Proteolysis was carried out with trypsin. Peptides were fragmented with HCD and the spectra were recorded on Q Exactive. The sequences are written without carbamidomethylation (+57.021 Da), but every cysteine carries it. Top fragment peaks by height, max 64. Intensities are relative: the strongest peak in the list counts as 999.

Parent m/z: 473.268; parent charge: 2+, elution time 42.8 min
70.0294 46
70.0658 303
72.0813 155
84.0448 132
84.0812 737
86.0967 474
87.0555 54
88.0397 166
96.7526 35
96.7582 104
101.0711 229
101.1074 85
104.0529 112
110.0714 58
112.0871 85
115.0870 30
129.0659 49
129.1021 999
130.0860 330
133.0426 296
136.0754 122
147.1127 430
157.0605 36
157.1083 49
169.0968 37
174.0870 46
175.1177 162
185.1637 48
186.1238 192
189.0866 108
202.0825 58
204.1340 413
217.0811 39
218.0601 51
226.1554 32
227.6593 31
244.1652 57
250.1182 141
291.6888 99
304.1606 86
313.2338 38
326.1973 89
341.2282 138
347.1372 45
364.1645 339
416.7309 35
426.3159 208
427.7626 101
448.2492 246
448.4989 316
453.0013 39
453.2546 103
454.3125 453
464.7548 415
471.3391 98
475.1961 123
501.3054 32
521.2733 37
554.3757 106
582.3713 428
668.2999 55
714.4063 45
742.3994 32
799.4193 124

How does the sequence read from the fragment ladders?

Precursor neutral mass is 944.521 Da (m/z 473.268, charge state 2+).

The y ladder begins at 19.018 (water plus a proton) and is read from the C-terminus:
y1 147.1127: +128.0949 = K
y2 204.1340: +57.0213 = G
y3 364.1645: +160.0305 = C(+57.02)
MH+ minus the last y ion: 581.36 = an open gap

With a proton (1.007) as the starting point, the b ladder from the N-terminus reads:
b? 341.2282: +340.2209 = an open gap
b? 454.3125: +113.0843 = L/I
b? 582.3713: +128.0588 = Q
b? 742.3994: +160.0281 = C(+57.02)
b? 799.4193: +57.0199 = G
Remainder from the last b ion to MH+ minus water: 128.10 = K

Combined: <340.2209>LQCGK. These steps give only the mass of each gap. Read L as L or I.

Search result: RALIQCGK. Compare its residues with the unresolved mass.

RAL weighs 340.222, for the gap of 340.2209.
Whole peptide: calculated 944.523 Da, measured 944.521.

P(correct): 99%
Peak assignments:
84.0448: immonium Q-NH3
84.0812: immonium K-NH3
86.0967: immonium L/I
101.0711: immonium Q
101.1074: immonium K
112.0871: immonium R-NH3
129.1021: y1-H2O
130.0860: y1-NH3
133.0426: immonium C(cam)
147.1127: y1
186.1238: y2-H2O
204.1340: y2
227.6593: b4²⁺
291.6888: b5²⁺
313.2338: a3
341.2282: b3
347.1372: y3-NH3
364.1645: y3
426.3159: a4
454.3125: b4
464.7548: p-NH3²⁺
475.1961: y4-NH3
554.3757: a5
582.3713: b5
714.4063: a6
742.3994: b6
799.4193: b7